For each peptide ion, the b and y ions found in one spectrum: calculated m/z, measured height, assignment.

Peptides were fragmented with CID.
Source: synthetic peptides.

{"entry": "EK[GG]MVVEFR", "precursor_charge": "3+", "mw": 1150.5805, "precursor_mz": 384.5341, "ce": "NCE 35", "mz_values": [175.119, 226.119, 275.653, 301.652, 322.187, 325.187, 351.186, 372.188, 415.707, 451.230, 503.228, 550.298, 602.297, 649.367, 701.365], "intensity_values": [3, 8, 55, 8, 27, 8, 18, 8, 5, 100, 3, 46, 11, 3, 2], "label": ["y1", "y3^2", "y4^2", "b4^2", "y2", "y5^2", "b5^2", "b2", "b6^2", "y3", "b3", "y4", "b4", "y5", "b5"]}

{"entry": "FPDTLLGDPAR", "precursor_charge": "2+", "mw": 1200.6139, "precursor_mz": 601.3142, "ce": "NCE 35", "mz_values": [175.119, 245.128, 314.674, 343.209, 360.155, 458.236, 461.203, 515.257, 527.780, 574.287, 628.341, 687.371, 741.425, 744.393, 842.473, 859.420, 956.472, 957.500, 1027.510, 1054.553], "intensity_values": [3, 3, 2, 100, 7, 6, 7, 61, 28, 18, 52, 28, 17, 3, 14, 80, 1, 17, 2, 3], "label": ["y1", "b2", "y6^2", "y3", "b3", "y4", "b4", "y5", "y10^2", "b5", "y6", "b6", "y7", "b7", "y8", "b8", "b9", "y9", "b10", "y10"]}

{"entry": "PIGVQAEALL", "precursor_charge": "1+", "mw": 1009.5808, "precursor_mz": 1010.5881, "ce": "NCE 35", "mz_values": [367.234, 495.293, 566.330, 644.361, 695.372, 766.409, 879.493], "intensity_values": [5, 16, 14, 4, 27, 63, 100], "label": ["b4", "b5", "b6", "y6", "b7", "b8", "b9"]}

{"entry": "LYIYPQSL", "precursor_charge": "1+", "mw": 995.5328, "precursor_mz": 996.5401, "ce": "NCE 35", "mz_values": [390.239, 444.245, 553.302, 607.309, 650.355, 720.393, 778.413, 865.445, 883.456], "intensity_values": [3, 100, 4, 33, 3, 10, 12, 17, 2], "label": ["b3", "y4", "b4", "y5", "b5", "y6", "b6", "b7", "y7"]}

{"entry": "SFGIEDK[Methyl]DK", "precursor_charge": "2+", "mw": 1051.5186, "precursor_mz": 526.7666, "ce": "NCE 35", "mz_values": [235.108, 262.140, 292.129, 381.206, 404.250, 405.213, 409.716, 483.251, 519.277, 534.256, 648.320, 649.283, 761.404, 791.393, 818.425, 906.420], "intensity_values": [23, 3, 36, 4, 41, 12, 86, 27, 14, 3, 70, 26, 15, 1, 100, 27], "label": ["b2", "y2", "b3", "y6^2", "y3", "b4", "y7^2", "y8^2", "y4", "b5", "y5", "b6", "y6", "b7", "y7", "b8"]}

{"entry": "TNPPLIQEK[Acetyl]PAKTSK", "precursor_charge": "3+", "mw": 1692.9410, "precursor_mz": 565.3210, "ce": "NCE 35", "mz_values": [216.098, 691.406, 739.932], "intensity_values": [7, 3, 100], "label": ["b2", "y12^2", "y13^2"]}

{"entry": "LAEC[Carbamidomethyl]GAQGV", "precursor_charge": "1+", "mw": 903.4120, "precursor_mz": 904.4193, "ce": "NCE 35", "mz_values": [303.166, 314.171, 374.203, 431.225, 474.202, 531.223, 591.255, 602.260, 720.298, 730.319, 787.340, 791.335], "intensity_values": [2, 2, 1, 3, 9, 7, 29, 39, 21, 100, 38, 2], "label": ["y3", "b3", "y4", "y5", "b4", "b5", "y6", "b6", "y7", "b7", "b8", "y8"]}

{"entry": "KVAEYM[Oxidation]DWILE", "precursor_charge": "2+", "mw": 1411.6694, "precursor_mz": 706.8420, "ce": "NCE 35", "mz_values": [228.171, 261.145, 296.160, 374.229, 427.192, 428.250, 520.231, 560.308, 576.773, 591.314, 633.315, 675.335, 738.349, 822.370, 853.376, 985.434, 1039.455, 1114.476, 1152.539, 1185.513, 1265.623, 1284.582], "intensity_values": [2, 22, 2, 4, 2, 9, 8, 25, 27, 11, 100, 19, 7, 4, 4, 11, 12, 2, 57, 2, 15, 1], "label": ["b2", "y2", "b5^2", "y3", "b7^2", "b4", "b8^2", "y4", "b9^2", "b5", "b10^2", "y5", "b6", "y6", "b7", "y7", "b8", "y8", "b9", "y9", "b10", "y10"]}

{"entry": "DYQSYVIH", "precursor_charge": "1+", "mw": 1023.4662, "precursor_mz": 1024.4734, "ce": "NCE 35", "mz_values": [368.229, 407.156, 494.188, 531.293, 618.325, 657.251, 746.383, 756.320, 869.404, 909.446], "intensity_values": [14, 10, 10, 9, 10, 20, 6, 100, 39, 50], "label": ["y3", "b3", "b4", "y4", "y5", "b5", "y6", "b6", "b7", "y7"]}

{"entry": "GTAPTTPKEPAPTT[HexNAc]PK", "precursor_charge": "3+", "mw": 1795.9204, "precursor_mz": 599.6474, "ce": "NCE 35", "mz_values": [373.700, 442.230, 457.745, 526.275, 529.262, 634.840, 685.364, 735.888, 746.393, 784.414, 819.933, 883.452, 914.483, 1051.542], "intensity_values": [18, 3, 18, 44, 6, 21, 9, 12, 41, 100, 18, 9, 6, 6], "label": ["y5^2", "b9^2", "y7^2", "b11^2", "b6", "y10^2", "y11^2", "y12^2", "y5", "y13^2", "y14^2", "b9", "y7", "b11"]}

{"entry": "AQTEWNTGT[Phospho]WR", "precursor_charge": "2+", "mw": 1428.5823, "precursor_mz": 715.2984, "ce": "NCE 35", "mz_values": [301.151, 350.644, 361.198, 430.193, 500.705, 542.212, 565.227, 599.234, 615.751, 616.273, 679.780, 700.281, 730.315, 814.324, 831.363, 888.385, 1000.404, 1069.399, 1129.446, 1230.494, 1255.478], "intensity_values": [5, 1, 14, 9, 3, 6, 100, 17, 13, 13, 6, 20, 3, 24, 5, 4, 29, 2, 8, 16, 3], "label": ["b3", "y5^2", "y2", "b4", "y7^2", "y3", "y8^2", "y4", "y9^2", "b5", "y10^2", "y5", "b6", "y6", "b7", "b8", "y7", "b9", "y8", "y9", "b10"]}